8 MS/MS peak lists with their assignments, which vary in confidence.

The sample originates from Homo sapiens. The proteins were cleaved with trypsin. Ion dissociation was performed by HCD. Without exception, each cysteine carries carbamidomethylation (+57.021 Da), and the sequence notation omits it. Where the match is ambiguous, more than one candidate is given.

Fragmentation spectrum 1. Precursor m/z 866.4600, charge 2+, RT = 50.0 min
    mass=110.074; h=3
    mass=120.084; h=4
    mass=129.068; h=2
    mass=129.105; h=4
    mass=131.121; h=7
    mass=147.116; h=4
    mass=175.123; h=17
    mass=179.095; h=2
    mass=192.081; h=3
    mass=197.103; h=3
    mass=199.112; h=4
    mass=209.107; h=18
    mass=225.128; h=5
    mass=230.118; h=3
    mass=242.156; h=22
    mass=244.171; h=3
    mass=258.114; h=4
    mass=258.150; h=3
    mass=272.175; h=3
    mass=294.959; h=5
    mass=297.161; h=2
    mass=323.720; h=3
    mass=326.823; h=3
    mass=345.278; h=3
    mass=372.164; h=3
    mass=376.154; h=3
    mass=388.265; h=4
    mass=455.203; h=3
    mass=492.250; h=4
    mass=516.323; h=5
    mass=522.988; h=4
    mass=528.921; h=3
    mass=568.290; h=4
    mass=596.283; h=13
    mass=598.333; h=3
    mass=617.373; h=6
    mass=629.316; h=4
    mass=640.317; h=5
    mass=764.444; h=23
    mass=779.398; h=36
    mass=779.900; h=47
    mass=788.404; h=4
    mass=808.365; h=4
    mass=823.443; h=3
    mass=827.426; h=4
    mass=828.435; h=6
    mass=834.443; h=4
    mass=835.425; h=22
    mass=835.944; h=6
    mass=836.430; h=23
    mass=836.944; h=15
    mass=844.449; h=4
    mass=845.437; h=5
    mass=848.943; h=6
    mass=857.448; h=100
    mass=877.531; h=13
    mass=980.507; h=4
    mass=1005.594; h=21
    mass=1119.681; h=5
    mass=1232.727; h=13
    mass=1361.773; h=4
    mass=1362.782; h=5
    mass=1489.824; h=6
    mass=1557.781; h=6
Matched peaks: {"y6": 764.444, "b2": 242.156, "y8": 1005.594, "y10": 1232.727, "y7": 877.531, "b5-NH3": 596.283, "y12": 1489.824, "y5": 617.373, "b2-NH3": 225.128, "y11 iso1": 1362.782, "y4": 516.323, "y11": 1361.773, "immonium F": 120.084, "y3": 388.265, "y1": 147.116, "y1-H2O": 129.105, "y2-NH3": 258.150}
Leading candidate: LQQENLQIFTQLQK isolated at M+1
Match probability: 90%
Other candidates: none in contention
Matched intensity: 27%; Cleavages seen: 10 of 13; Residues the ladder does not order: L1-Q2, N5-L6, L12-Q13

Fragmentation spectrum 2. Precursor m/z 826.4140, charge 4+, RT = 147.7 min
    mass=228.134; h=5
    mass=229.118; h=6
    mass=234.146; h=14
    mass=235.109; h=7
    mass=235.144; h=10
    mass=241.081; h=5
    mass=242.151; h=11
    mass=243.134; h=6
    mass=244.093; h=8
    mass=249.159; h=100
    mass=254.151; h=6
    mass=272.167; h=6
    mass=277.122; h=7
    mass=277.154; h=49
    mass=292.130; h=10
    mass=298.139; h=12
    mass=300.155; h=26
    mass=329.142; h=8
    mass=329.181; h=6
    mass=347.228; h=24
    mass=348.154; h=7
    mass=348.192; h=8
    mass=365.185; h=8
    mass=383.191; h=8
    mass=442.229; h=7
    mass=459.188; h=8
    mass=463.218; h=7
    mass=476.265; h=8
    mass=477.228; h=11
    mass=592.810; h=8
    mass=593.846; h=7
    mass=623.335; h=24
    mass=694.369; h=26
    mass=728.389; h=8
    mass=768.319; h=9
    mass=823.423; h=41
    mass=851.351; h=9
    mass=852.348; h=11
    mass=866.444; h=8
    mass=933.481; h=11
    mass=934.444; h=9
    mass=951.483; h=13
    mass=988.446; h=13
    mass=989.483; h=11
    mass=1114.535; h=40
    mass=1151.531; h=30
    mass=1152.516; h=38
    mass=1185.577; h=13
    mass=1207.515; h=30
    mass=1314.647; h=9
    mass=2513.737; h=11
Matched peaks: {"a2": 249.159, "b2": 277.154, "y7": 823.423, "y9": 1114.535, "AEV internal": 300.155, "y6": 694.369, "y5": 623.335, "y3": 347.228, "y2": 234.146, "y8": 951.483, "y10": 1185.577, "b4": 477.228, "y8-H2O": 933.481, "VAA internal": 242.151, "YQ internal": 292.130, "y8-NH3": 934.444, "b3": 348.192, "DQ internal": 244.093, "y4": 476.265, "AY internal": 235.109, "EAF internal": 348.154, "EV internal": 229.118, "EI internal": 243.134}
Leading candidate: YLAEVAAGDDKKGIVDQSQQAYQEAFEISK isolated at M+1
Match probability: 90%
Other candidates: none in contention
Matched intensity: 61%; Cleavages seen: 12 of 29; Residues the ladder does not order: Y1-L2, V5-Q20, S29-K30

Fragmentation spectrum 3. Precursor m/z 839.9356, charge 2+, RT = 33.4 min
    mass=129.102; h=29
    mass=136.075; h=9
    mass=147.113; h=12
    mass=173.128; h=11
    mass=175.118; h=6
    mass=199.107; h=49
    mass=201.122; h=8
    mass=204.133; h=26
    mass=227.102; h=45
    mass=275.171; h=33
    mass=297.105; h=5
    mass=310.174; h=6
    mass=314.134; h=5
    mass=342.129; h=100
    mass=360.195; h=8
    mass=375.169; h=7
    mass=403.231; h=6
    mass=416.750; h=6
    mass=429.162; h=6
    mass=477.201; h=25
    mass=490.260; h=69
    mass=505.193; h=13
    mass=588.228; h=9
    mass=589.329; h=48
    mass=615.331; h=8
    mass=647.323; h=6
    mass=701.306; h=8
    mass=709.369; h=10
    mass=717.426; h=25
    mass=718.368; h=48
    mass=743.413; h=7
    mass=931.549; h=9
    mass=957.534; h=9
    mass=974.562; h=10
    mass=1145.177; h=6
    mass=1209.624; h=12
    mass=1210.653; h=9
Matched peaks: {"PED internal": 342.129, "y5": 490.260, "PE-CO internal": 199.107, "y6": 589.329, "y13++": 718.368, "PE internal": 227.102, "y3": 275.171, "a1": 129.102, "y2": 204.133, "y7": 717.426, "PEDY internal": 505.193, "y1": 147.113, "y11": 1209.624, "y13-H2O++": 709.369, "y9": 931.549, "immonium Y": 136.075, "SPED internal": 429.162, "y4": 403.231, "SPE internal": 314.134}
Leading candidate: [Carbamyl]-LSPEDYTLKVSQAGK
Match probability: 99%
Other candidates: none in contention
Mass error: -0.4 ppm; Matched intensity: 78%; Cleavages seen: 10 of 14; Residues the ladder does not order: L1-S2, P3-E4, D5-Y6, T7-L8

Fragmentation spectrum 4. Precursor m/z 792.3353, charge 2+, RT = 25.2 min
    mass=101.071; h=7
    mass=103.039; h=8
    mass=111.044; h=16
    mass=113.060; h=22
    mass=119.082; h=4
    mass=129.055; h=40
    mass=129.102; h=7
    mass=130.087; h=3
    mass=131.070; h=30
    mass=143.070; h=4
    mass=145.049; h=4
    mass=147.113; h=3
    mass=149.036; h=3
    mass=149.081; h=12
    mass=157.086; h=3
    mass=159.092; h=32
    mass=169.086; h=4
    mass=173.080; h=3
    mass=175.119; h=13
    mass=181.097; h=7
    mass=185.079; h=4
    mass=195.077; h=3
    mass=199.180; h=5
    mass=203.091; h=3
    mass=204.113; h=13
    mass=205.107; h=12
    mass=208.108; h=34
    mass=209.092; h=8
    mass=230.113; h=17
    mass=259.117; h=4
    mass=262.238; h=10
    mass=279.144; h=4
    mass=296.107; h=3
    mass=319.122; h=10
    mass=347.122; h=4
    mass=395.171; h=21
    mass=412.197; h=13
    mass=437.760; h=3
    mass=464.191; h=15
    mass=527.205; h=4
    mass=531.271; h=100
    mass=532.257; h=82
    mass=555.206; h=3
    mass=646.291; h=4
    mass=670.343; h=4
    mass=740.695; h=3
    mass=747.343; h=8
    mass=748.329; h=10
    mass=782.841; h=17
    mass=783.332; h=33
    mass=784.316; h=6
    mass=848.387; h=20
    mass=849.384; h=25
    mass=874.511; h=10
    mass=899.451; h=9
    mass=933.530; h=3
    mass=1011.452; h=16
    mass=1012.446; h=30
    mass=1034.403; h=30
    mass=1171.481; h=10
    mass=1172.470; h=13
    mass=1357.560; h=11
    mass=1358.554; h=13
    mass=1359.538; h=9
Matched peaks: {"y4": 531.271, "precursor-H2O++": 783.332, "immonium W": 159.092, "b3-H2O": 395.171, "y7": 848.387, "y8": 1011.452, "y1": 175.119, "y10 iso1": 1358.554, "y10": 1357.560, "y9": 1171.481, "y6": 747.343, "b2-H2O": 209.092, "y5": 646.291}
Leading candidate: Q[Deamidated]PWCYTTDPCVR
Match probability: 60%
Other candidates: QPWCYTTDPCVR isolated at M+1 (confidence 35%)
The extra dalton could be deamidation or an isotope peak.

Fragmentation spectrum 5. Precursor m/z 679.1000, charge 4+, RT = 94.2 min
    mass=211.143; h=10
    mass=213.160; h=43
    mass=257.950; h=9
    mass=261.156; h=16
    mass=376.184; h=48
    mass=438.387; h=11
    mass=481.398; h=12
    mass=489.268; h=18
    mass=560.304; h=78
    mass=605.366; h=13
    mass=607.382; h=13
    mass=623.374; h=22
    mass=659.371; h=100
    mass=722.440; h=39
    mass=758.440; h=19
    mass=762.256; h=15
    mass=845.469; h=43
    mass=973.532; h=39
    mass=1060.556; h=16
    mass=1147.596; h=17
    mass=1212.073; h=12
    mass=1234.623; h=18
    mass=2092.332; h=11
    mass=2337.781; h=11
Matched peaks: {"y6": 659.371, "y5": 560.304, "y3": 376.184, "b2": 213.160, "y8": 845.469, "b7": 722.440, "y10": 973.532, "PLTTPL internal": 623.374, "y7": 758.440, "y4": 489.268, "y13": 1234.623, "y12": 1147.596, "y11": 1060.556, "y2": 261.156, "b6-H2O": 607.382, "LP internal": 211.143}
Leading candidate: VLPLTTPLVDGEDESSSGASVVAIDNK
Match probability: 99%
Other candidates: none in contention
Mass error: +0.1 ppm; Matched intensity: 85%; Cleavages seen: 13 of 26; Residues the ladder does not order: V1-L2, P3-P7, L8-E14, G18-A19, N26-K27

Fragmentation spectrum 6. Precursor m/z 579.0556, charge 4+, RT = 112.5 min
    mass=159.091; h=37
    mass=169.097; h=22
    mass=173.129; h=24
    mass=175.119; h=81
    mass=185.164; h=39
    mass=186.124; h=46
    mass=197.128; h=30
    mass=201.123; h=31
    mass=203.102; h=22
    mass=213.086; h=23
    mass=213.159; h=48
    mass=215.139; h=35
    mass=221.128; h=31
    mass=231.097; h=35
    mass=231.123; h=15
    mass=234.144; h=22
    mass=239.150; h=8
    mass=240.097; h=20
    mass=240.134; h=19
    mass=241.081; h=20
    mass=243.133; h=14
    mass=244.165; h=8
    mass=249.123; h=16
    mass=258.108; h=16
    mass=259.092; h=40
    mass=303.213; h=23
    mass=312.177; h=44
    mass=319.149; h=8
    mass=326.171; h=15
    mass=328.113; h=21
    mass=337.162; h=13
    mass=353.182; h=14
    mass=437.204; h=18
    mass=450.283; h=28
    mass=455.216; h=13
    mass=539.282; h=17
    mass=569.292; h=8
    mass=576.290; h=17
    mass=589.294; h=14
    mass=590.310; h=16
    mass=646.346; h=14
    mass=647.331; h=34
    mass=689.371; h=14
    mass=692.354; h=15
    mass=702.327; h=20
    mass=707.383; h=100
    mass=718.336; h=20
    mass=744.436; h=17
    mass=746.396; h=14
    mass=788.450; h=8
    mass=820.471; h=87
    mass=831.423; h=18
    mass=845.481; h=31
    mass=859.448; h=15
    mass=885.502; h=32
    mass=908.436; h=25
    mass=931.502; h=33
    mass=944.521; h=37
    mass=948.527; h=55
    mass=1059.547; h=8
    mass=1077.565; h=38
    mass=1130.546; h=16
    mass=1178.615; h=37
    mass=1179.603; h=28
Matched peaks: {"y5": 707.383, "y6": 820.471, "y1": 175.119, "y7": 948.527, "y8": 1077.565, "y9": 1178.615, "b6-NH3": 647.331, "y7-NH3": 931.502, "y3": 450.283, "y2": 303.213, "b2-NH3": 240.134, "b5-NH3": 576.290, "y8++": 539.282, "b7-NH3": 746.396, "y10++": 646.346, "y5-H2O": 689.371, "HAQ internal": 337.162, "b2-H2O": 239.150, "y8-H2O": 1059.547}
Leading candidate: QKHAQAVEELTEQLEQFKR isolated at M+1
Match probability: 90%
Other candidates: none in contention
Matched intensity: 38%; Cleavages seen: 9 of 18; Residues the ladder does not order: Q1-E9, E15-Q16

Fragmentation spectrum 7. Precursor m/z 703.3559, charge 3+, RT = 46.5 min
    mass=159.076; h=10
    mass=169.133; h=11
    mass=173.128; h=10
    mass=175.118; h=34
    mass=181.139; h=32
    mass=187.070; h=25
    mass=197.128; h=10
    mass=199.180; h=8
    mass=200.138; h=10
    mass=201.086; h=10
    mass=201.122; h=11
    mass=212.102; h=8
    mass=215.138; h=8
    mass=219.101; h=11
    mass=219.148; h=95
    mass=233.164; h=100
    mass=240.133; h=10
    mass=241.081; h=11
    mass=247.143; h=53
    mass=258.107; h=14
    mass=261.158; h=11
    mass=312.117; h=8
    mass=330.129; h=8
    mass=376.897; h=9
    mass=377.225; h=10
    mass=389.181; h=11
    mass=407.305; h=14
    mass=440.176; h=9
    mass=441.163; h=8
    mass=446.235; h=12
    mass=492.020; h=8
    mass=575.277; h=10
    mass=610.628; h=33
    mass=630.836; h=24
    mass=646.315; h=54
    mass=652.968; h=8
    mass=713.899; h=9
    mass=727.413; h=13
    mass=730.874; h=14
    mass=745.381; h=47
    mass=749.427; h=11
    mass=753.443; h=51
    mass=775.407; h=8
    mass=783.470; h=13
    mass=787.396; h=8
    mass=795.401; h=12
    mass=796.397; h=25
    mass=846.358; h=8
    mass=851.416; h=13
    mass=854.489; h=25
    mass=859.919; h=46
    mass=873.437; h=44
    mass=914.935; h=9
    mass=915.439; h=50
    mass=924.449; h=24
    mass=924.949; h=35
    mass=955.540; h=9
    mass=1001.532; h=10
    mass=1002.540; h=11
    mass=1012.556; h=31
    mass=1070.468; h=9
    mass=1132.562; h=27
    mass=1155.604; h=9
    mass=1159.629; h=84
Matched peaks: {"a2": 233.164, "y6": 646.315, "y16-NH3++": 915.439, "y7": 745.381, "y15++": 859.919, "y8": 873.437, "y1": 175.118, "y10": 1132.562, "y11++": 630.836, "y13++": 730.874, "y15-NH3++": 851.416, "y14++": 795.401, "y4": 446.235, "y9 iso1": 1002.540, "EKM internal": 389.181, "b2": 261.158, "y9": 1001.532, "y5": 575.277, "y16-H2O++": 914.935, "EEA-H2O internal": 312.117, "EEA internal": 330.129}
Leading candidate: FLQEEAEKMKQVAEEAAR isolated at M+1
Match probability: 90%
Other candidates: none in contention
Matched intensity: 40%; Cleavages seen: 13 of 17; Residues the ladder does not order: F1-L2, A6-E7, E15-A17

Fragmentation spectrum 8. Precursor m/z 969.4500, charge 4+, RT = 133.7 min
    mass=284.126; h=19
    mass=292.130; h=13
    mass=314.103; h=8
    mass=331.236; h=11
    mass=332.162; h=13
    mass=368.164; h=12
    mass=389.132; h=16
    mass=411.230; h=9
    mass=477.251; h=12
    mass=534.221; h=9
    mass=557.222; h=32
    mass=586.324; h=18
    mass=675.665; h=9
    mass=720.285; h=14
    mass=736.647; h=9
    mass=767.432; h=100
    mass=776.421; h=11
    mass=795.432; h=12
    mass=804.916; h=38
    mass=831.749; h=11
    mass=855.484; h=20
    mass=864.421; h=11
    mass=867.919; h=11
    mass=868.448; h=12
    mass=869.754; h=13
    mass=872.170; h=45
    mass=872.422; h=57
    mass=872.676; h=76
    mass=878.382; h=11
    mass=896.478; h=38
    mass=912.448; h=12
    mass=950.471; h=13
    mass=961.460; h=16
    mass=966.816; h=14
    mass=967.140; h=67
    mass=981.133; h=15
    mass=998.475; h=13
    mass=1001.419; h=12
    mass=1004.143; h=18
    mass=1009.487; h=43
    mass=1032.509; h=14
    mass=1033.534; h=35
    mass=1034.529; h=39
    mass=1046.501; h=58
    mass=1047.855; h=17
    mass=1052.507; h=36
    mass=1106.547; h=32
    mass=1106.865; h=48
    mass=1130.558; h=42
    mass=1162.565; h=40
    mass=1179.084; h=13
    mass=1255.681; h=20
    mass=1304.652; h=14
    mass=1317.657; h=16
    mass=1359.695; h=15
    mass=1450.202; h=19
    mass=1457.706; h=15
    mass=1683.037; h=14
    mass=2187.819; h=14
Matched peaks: {"y24+++": 967.140, "y27+++": 1106.865, "y9 iso1": 1034.529, "y13++": 804.916, "y8": 896.478, "y26+++": 1052.507, "y9": 1033.534, "b6": 557.222, "y24++": 1450.202, "DPA internal": 284.126, "y11": 1317.657, "b4": 389.132, "y22++": 1304.652, "b7": 720.285, "PAY internal": 332.162, "y7": 795.432, "y3": 331.236, "y21+++": 831.749}
Leading candidate: GESDPAYQQYQDAAN[Deamidated]NLREDYKFHHTFSTEIAK
Match probability: 35%
Other candidates: GESDPAYQQYQDAANN[Deamidated]LREDYKFHHTFSTEIAK (confidence 35%); GESDPAYQQYQ[Deamidated]DAANNLREDYKFHHTFSTEIAK (confidence 10%)
The fragments leave the site open.